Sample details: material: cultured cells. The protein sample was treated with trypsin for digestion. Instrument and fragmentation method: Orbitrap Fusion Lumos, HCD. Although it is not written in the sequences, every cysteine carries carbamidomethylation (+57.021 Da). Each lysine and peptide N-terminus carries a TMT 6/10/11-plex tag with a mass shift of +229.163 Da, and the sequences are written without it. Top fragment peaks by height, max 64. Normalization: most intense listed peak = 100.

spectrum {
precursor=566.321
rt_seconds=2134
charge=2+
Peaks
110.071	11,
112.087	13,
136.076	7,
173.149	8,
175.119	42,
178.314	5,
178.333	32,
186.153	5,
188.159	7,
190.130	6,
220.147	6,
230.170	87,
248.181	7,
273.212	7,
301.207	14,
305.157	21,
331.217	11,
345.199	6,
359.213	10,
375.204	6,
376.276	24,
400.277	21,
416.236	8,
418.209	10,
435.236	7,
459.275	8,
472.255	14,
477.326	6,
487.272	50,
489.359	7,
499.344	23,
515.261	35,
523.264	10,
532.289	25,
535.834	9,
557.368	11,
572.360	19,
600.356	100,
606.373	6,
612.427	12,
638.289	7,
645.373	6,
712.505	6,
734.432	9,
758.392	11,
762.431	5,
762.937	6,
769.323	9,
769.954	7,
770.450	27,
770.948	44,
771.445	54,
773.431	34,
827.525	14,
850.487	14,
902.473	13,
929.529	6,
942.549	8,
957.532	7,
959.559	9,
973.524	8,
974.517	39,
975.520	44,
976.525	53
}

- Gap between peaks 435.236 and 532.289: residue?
  The spacing comes out at 97.053. That corresponds to proline (P), residue mass 97.053.

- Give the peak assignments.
  112.087 = R-NH3 immonium, 136.076 = Y immonium, 175.119 = y1, 230.170 = intact tag, 331.217 = a1, 359.213 = b1, 416.236 = b2, 418.209 = y3-NH3, 435.236 = y3, 459.275 = a3, 487.272 = b3, 515.261 = y4-NH3, 532.289 = y4, 572.360 = a4, 600.356 = b4, 645.373 = y5, 773.431 = y7, 929.529 = a7, 957.532 = b7

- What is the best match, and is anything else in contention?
  EGALPPYR
Assignment confidence: 99%
Also possible: none

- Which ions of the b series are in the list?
  b1, b2, b3, b4 and b7.

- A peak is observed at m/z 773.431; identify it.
  It is y7 at m/z 773.431: the last 7 residues (GALPPYR), charge 1+.

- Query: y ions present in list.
  y1, y3, y4, y5 and y7.

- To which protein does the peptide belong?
  General transcription factor 3C polypeptide 5 (GTF3C5, Q9Y5Q8), residues 397 to 404.